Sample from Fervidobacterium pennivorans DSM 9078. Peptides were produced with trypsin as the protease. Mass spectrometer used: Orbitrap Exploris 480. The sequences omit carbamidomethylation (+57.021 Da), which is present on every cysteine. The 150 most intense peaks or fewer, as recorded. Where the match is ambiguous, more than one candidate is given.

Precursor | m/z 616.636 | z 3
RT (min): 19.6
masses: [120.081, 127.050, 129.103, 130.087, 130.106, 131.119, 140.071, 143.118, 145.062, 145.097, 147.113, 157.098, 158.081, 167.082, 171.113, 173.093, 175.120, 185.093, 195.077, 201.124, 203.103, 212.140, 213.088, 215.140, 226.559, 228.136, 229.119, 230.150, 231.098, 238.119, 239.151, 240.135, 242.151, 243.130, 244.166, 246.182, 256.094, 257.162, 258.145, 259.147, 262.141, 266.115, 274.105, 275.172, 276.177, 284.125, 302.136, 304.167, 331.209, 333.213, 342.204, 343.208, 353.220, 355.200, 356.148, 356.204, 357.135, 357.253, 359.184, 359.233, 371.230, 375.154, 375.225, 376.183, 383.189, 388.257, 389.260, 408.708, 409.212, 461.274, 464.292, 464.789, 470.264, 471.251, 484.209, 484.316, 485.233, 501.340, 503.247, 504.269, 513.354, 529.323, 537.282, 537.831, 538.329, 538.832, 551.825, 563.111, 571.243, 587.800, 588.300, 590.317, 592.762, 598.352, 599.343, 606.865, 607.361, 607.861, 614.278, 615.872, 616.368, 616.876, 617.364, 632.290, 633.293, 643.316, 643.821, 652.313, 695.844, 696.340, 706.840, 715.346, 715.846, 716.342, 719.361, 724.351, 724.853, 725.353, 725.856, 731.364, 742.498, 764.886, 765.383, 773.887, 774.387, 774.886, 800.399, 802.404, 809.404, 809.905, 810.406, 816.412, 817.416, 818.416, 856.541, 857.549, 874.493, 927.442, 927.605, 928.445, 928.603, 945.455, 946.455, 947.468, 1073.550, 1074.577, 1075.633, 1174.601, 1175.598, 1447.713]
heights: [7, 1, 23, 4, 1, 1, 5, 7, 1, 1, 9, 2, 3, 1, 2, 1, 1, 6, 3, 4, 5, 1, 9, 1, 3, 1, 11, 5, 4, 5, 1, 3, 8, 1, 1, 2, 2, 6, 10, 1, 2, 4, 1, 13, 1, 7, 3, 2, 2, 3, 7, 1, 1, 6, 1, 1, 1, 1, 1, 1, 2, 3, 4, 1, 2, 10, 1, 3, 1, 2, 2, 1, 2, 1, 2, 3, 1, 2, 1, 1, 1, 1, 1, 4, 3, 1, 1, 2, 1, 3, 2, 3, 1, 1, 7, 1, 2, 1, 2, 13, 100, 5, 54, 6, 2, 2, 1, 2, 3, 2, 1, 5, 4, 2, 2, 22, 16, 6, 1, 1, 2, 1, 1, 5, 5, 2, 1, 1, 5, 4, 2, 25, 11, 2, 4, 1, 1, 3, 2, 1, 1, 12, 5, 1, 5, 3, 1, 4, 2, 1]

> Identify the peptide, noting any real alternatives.
ETAVGSETKEPEEQSVK
P(correct): 0.99
Other contenders: n/a

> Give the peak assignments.
m/z 129.103: y1-H2O
m/z 130.087: y1-NH3
m/z 130.106: y1-H2O+i
m/z 147.113: y1
m/z 203.103: a2
m/z 213.088: b2-H2O
m/z 228.136: internal-AVG
m/z 231.098: b2
m/z 246.182: y2
m/z 256.094: internal-GSE-H2O
m/z 274.105: internal-GSE
m/z 284.125: b3-H2O
m/z 302.136: b3
m/z 333.213: y3
m/z 355.200: internal-KEP
m/z 356.148: internal-EPE
m/z 356.204: internal-KEP+i
m/z 375.154: internal-GSET
m/z 383.189: b4-H2O
m/z 408.708: y7^2
m/z 409.212: y7^2+i
m/z 461.274: y4
m/z 484.209: internal-PEEQ
m/z 537.282: y9^2
m/z 587.800: y10^2
m/z 588.300: y10^2+i
m/z 590.317: y5
m/z 643.316: y11-H2O^2
m/z 643.821: y11-H2O^2+i
m/z 695.844: y12^2
m/z 696.340: y12^2+i
m/z 715.346: y13-H2O^2
m/z 715.846: y13-H2O^2+i
m/z 716.342: y13-H2O^2+2i
m/z 719.361: y6
m/z 724.351: y13^2
m/z 724.853: y13^2+i
m/z 725.353: y13^2+2i
m/z 725.856: y13^2+3i
m/z 764.886: y14-H2O^2
m/z 765.383: y14-H2O^2+i
m/z 773.887: y14^2
m/z 774.387: y14^2+i
m/z 774.886: y14^2+2i
m/z 800.399: y15-H2O^2
m/z 809.404: y15^2
m/z 809.905: y15^2+i
m/z 810.406: y15^2+2i
m/z 816.412: y7
m/z 817.416: y7+i
m/z 818.416: y7+2i
m/z 927.442: y8-H2O
m/z 928.445: y8-H2O+i
m/z 945.455: y8
m/z 946.455: y8+i
m/z 1073.550: y9
m/z 1174.601: y10
m/z 1175.598: y10+i

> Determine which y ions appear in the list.
y1, y2, y3, y4, y5, y6, y7, y8, y9, y10, y12, y13, y14 and y15.

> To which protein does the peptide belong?
Chemotaxis protein CheA (Ferpe_0477, H9UAS3), residues 276 to 292.

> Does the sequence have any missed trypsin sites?
1, C-terminal to K9.

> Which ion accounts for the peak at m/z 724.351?
The m/z 724.351 peak is y13^2, meaning the last 13 residues (GSETKEPEEQSVK), charge 2+.